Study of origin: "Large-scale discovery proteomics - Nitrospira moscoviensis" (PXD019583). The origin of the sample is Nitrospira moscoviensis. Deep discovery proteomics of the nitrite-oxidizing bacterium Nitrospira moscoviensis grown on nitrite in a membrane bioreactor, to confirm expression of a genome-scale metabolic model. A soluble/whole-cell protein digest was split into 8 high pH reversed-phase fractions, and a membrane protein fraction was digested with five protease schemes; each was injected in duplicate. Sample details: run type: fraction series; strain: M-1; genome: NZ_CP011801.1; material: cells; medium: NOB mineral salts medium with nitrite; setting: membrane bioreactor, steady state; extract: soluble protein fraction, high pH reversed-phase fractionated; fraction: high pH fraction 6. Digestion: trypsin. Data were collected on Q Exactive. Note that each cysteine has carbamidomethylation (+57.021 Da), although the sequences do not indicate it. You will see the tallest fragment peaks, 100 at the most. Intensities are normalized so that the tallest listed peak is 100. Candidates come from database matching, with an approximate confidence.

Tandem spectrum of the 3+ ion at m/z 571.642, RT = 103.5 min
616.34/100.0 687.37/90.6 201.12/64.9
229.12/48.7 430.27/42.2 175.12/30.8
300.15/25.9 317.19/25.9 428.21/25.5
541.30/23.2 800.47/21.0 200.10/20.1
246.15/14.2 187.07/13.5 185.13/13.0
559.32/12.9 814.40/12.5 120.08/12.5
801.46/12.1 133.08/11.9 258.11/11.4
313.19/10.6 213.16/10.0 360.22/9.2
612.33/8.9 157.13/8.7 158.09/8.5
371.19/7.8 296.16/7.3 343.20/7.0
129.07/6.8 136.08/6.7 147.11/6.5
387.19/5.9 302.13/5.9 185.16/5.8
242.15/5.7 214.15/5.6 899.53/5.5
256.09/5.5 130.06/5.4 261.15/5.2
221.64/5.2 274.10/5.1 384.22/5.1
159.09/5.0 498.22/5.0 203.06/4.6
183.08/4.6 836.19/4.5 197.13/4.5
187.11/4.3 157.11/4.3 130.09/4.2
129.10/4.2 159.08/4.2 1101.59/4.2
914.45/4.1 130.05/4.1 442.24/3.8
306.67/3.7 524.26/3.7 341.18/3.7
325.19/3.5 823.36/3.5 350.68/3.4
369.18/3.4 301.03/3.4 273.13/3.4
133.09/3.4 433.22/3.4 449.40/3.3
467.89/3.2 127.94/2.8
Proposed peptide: DLAQIASDVLAGEIAAR
How sure: high, 99%
Close rivals: none
Elemental formula: C73H125N21O26
Calculated monoisotopic mass: 1711.9105 Da
Bond coverage: 13 of 16
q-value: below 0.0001
Protein: Tetratricopeptide repeat protein (NITMOv2_0020, A0A0K2G6J2)
Residues: 435-451
Assignments: 129.07 is AG internal; 157.11 is y1-H2O; 157.13 is LA-CO internal; 158.09 is y1-NH3; 159.08 is AS internal; 175.12 is y1; 185.13 is LA internal; 185.16 is VL-CO internal; 187.07 is GE internal; 200.10 is AQ internal; 201.12 is a2; 203.06 is SD internal; 213.16 is VL internal; 214.15 is QI-CO internal; 229.12 is b2; 242.15 is QI internal; 246.15 is y2; 256.09 is ASD-H2O internal; 258.11 is AGE internal; 274.10 is ASD internal; 300.15 is b3; 302.13 is SDV internal; 313.19 is LAQ internal; 317.19 is y3; 371.19 is LAGE internal; 384.22 is AQIA internal; 428.21 is b4; 430.27 is y4; 541.30 is b5; 559.32 is y5; 612.33 is b6; 616.34 is y6; 687.37 is y7; 814.40 is b8; 899.53 is y9; 1101.59 is y11